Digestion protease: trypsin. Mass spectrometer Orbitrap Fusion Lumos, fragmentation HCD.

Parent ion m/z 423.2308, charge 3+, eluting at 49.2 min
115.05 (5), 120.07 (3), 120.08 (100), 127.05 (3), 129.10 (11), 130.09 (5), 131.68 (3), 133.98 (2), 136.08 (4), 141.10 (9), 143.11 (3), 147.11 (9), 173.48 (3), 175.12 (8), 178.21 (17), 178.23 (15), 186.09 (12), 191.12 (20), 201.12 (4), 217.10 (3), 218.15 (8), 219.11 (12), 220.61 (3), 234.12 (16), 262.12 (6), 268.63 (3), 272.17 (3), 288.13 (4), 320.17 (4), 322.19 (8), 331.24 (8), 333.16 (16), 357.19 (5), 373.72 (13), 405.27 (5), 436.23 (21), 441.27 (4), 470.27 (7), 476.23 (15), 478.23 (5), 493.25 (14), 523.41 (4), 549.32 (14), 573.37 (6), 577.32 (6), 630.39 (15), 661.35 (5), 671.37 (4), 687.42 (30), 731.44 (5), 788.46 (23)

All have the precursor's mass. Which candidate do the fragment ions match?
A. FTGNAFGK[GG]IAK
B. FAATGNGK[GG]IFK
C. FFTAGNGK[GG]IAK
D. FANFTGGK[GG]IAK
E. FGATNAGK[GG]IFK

D

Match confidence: 0.99
Annotated peaks: 115.05 internal GG, 120.08 imm. F, 129.10 y1-H2O+, 130.09 y1-NH3+, 147.11 y1+, 186.09 internal AN, 191.12 a2+, 201.12 y2-NH3+, 218.15 y2+, 219.11 b2+, 234.12 internal NF-CO, 262.12 internal NF, 331.24 y3+, 333.16 b3+, 357.19 internal GGK[GG], 470.27 internal GGK[GG]I, 573.37 y4+, 630.39 y5+, 687.42 y6+, 788.46 y7+